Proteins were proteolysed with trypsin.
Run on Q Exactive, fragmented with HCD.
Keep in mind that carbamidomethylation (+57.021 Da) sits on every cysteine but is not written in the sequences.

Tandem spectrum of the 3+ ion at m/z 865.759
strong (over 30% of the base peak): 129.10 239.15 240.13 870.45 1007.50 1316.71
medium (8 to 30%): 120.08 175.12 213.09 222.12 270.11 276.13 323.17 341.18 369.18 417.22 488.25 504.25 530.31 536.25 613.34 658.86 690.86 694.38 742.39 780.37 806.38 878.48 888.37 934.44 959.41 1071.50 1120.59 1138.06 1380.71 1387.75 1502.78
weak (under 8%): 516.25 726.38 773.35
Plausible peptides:
* QKPDGVFQEDAPVIHQEM[Oxidation]IGGQR	0.90
Elemental formula: C111H175N33O37S; Calculated monoisotopic mass: 2594.2547 Da; Matched intensity: 73%; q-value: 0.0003; Precursor neutral mass: 2594.255 Da
Ions assigned:
ion	m/z
b2-H2O 2+	120.08
y1	175.12
b2-H2O	239.15
b2-NH3	240.13
internal-PDG	270.11
internal-KPD	341.18
internal-PDGV	369.18
y4	417.22
y9-CH4SO 2+	504.25
internal-PDGVF	516.25
y5	530.31
y9 2+	536.25
y6-CH4SO	613.34
y12-CH4SO 2+	658.86
y12 2+	690.86
y13-CH4SO 2+	694.38
y13 2+	726.38
y7-CH4SO	742.39
y21 3+	780.37
y7	806.38
y8-CH4SO	870.45
y8	934.44
y9-CH4SO	1007.50
y9	1071.50
y10-CH4SO	1120.59
y12-CH4SO	1316.71
y12	1380.71
y13-CH4SO	1387.75
y14-CH4SO	1502.78